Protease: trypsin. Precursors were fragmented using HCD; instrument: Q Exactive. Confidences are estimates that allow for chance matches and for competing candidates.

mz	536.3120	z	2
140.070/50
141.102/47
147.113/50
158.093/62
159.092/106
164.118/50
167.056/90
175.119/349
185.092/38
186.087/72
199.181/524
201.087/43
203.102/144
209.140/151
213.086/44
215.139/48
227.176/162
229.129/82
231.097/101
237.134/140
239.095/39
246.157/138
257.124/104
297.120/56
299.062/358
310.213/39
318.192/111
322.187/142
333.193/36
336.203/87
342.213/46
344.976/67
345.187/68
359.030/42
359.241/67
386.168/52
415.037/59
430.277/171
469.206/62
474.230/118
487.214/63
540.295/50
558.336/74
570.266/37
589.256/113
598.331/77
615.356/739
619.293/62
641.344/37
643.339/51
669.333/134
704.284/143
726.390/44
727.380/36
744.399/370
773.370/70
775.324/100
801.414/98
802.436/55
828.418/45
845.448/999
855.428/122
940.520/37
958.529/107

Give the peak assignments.
y(1)	175.119
y(2)	246.157
y(3)	359.241
y(4)	430.277
y(5)	558.336
y(6)	615.356
y(7)	744.399
y(8)	845.448
y(9)	958.529
b(2)	227.176
y(1)-NH3	158.093
y(2)-NH3	229.129
y(3)-NH3	342.213
y(6)-NH3	598.331
y(7)-H2O	726.390
y(7)-NH3	727.380
y(8)-NH3	828.418
y(9)-H2O	940.520
b(3)-H2O	310.213
a(2)	199.181
int(GQ)	186.087
int(TE-CO)	203.102
int(TE-H2O)	213.086
int(LT)	215.139
int(TE)	231.097
int(GQA)	257.124
int(EGQA)	386.168

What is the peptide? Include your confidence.
1) LLTEGQAIAR | 99%

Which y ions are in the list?
y1, y2, y3, y4, y5, y6, y7, y8 and y9.

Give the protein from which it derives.
Elongation factor 1-gamma (MMYC01_210205, A0A175VPX8), residues 67 to 76.